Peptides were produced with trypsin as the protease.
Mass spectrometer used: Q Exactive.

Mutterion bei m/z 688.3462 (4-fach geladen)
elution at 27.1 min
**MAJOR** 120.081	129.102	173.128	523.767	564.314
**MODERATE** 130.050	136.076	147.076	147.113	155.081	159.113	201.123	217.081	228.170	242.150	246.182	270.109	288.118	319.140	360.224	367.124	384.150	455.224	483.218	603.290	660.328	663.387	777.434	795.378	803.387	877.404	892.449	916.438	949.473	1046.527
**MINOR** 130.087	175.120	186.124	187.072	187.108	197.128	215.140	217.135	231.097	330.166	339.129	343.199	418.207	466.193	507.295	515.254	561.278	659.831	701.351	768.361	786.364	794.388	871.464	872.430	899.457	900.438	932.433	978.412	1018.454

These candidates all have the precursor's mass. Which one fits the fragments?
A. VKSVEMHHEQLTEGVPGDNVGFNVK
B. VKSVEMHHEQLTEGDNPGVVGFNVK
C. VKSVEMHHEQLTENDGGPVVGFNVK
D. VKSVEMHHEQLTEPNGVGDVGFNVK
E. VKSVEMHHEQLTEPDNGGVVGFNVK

Select A (VKSVEMHHEQLTEGVPGDNVGFNVK).

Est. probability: 99%
Peaks accounted for: 129.102 y1-H2O+, 564.314 y5+, 523.767 y10++, 120.081 imm. F, 1046.527 y10+, 949.473 y9+, 270.109 int. PGD, 384.150 int. PGDN, 803.387 b14++, 319.140 int. GFN, 603.290 b10++, 147.113 y1+, 228.170 b2+, 483.218 int. PGDNV, 288.118 int. TEG, 660.328 b11++ 13C, 155.081 int. PG, 242.150 int. QL, 360.224 y3+, 246.182 y2+, 159.113 int. SV-CO, 663.387 y6+, 892.449 y8+, 659.831 b11++, 701.351 b12-H2O++, 343.199 y3-NH3+, 515.254 y10-NH3++, 130.087 y1-NH3+, 187.072 int. EG, 794.388 b7-NH3+, 418.207 int. NVGF, 197.128 int. VP, 507.295 y4+, 187.108 int. SV, 215.140 int. LT, 231.097 int. TE